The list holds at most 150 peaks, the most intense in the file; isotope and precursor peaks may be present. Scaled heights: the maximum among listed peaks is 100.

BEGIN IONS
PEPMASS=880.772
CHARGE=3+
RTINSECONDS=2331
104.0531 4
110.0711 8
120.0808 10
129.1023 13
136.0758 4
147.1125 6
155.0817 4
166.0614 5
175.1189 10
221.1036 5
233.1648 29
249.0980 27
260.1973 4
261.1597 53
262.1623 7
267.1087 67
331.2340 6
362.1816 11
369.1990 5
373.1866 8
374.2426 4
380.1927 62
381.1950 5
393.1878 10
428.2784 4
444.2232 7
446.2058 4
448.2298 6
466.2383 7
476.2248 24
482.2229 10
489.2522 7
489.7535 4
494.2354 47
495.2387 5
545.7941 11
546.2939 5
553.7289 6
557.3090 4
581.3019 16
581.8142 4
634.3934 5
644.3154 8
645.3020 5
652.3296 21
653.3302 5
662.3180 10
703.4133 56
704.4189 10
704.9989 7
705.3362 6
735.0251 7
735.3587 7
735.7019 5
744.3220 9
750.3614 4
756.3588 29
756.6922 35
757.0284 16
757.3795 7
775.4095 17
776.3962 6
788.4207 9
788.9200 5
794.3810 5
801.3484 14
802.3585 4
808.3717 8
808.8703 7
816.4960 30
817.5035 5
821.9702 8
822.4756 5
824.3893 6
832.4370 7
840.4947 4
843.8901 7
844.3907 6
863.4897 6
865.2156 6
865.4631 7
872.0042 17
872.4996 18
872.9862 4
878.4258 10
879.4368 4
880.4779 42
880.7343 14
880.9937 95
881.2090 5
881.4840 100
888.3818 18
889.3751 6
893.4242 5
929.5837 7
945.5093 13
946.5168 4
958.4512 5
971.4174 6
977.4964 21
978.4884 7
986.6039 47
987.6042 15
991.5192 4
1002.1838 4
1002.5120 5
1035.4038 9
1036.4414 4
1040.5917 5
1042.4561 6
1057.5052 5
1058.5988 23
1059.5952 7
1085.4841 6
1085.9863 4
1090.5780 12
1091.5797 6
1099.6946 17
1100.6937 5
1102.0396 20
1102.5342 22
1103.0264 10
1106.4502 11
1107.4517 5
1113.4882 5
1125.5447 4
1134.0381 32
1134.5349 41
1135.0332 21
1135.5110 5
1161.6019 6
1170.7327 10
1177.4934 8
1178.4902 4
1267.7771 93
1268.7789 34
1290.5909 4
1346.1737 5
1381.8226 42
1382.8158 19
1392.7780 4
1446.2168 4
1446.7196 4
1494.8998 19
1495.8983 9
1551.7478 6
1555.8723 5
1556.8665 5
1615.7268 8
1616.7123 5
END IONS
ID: LFIPGPTEVAPEVLAAM(ox)SGPMM(ox)GHR
Reliability: 0.50
Alternatives: LFIPGPTEVAPEVLAAM(ox)SGPM(ox)MGHR (0.45)
Protein's organism: Akkermansia muciniphila
Measured neutral mass: 2639.294 Da
Fragment assignments for the first candidate: 104.0531 imm(M) | 110.0711 imm(H) | 120.0808 imm(F) | 175.1189 y1 | 233.1648 a2 | 261.1597 b2 | 262.1623 b2 13C | 369.1990 y3 | 374.2426 b3 | 553.7289 y10^2 | 744.3220 y6 | 756.3588 y22^3 | 756.6922 y22^3 13C | 757.0284 y22^3 13C2 | 801.3484 y7 | 802.3585 y7 13C | 808.3717 y15^2 | 808.8703 y15^2 13C | 843.8901 y16^2 | 844.3907 y16^2 13C | 888.3818 y8 | 893.4242 y17^2 | 971.4174 y9-CH4SO | 1035.4038 y9 | 1042.4561 y10-CH4SO | 1102.0396 y22-CH4SO^2 | 1102.5342 y22-CH4SO^2 13C | 1103.0264 y22-CH4SO^2 13C2 | 1106.4502 y10 | 1107.4517 y10 13C | 1113.4882 y11-CH4SO | 1134.0381 y22^2 | 1134.5349 y22^2 13C | 1135.0332 y22^2 13C2 | 1177.4934 y11 | 1178.4902 y11 13C | 1551.7478 y15-CH4SO | 1615.7268 y15

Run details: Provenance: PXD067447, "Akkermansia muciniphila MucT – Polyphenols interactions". Source species: Akkermansia muciniphila ATCC BAA-835. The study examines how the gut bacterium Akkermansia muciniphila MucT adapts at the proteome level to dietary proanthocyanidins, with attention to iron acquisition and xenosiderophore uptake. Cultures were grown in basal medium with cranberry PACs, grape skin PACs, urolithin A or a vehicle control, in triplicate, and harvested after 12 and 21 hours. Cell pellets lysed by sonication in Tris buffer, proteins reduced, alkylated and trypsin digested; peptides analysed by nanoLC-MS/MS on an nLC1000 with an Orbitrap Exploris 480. Experimental condition: strain: MucT (ATCC BAA-835); material: cells; medium: basal medium; treatment: vehicle control; time: 21 h. Protease for the digest: trypsin. The instrument was Orbitrap Exploris 480, and the fragmentation method was HCD.